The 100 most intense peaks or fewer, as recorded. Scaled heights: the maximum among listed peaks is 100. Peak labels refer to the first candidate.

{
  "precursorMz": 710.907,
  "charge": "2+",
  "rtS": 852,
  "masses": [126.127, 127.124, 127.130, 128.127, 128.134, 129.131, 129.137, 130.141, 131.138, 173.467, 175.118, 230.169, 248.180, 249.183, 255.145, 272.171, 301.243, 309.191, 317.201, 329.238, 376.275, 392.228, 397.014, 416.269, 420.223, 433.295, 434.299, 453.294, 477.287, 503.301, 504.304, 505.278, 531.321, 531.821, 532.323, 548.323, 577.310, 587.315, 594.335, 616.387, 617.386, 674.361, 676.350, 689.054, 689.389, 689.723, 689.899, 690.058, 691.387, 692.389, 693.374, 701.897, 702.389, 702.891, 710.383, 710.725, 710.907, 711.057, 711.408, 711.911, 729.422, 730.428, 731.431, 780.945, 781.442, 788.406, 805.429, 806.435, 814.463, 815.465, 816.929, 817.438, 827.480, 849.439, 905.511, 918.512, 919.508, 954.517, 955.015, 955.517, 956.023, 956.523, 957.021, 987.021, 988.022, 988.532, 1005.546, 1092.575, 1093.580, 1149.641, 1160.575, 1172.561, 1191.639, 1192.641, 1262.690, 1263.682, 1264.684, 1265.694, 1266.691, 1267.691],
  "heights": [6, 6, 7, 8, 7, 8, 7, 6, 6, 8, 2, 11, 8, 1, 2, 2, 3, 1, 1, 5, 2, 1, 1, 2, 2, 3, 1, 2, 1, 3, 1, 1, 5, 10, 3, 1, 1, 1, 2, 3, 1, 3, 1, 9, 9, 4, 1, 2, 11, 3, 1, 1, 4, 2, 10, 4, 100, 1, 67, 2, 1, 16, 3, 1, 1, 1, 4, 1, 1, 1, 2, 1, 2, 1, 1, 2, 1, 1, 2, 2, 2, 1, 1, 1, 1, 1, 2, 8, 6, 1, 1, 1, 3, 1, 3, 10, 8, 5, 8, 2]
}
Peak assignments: y1 +R = 175.118, y2 +P = 272.171, y5 +PPQ = 594.335, y6 +P = 691.387, y7 +N = 805.429, y8 +L = 918.512, y9 +S = 1005.546, y10 +S = 1092.575, b1 +[+229.1629]-V = 329.238, b2 +S = 416.269, b3 +S = 503.301, b4 +L = 616.387, b5 +N = 730.428, b6 +P = 827.480, b9 +PPQ = 1149.641, y2-17 = 255.145, y5-17 = 577.310, y6-17 = 674.361, y7-17 = 788.406, a1 = 301.243, parent-18^2 = 701.897, parent-17^2 = 702.389, parent^2 = 710.907, int(PPPQ) = 420.223, whole tag = 230.169, tag reporter = 126.127, tag reporter = 127.124, tag reporter = 127.130, tag reporter = 128.127, tag reporter = 128.134, tag reporter = 129.131, tag reporter = 129.137, tag reporter = 130.141, tag reporter = 131.138, b3+i = 504.304, b4+i = 617.386, y6+i = 692.389, parent-17^2+i = 702.891, parent^2+i = 711.408, parent^2+2i = 711.911, b5+i = 731.431, y7+i = 806.435, y8+i = 919.508, y10+i = 1093.580
Top candidate: [+229.1629]-VSSLNPPPQPR
Reliability: 99%
Formula: C60[13C]4H106N17[15N]O18 | Calculated mass: 1419.8037 Da | Backbone bonds with an ion: 8 of 10 | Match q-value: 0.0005 | Protein match: Uncharacterized protein (CTHT_0004500, G0RXW2) | Measured neutral mass: 1419.799 Da | Order not shown by the fragments: P7-Q9

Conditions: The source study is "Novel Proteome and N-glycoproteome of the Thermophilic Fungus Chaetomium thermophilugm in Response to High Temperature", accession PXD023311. The sample analysed here came from Thermochaetoides thermophila. Proteolysis was carried out with trypsin. These are HCD spectra acquired on Q Exactive Plus.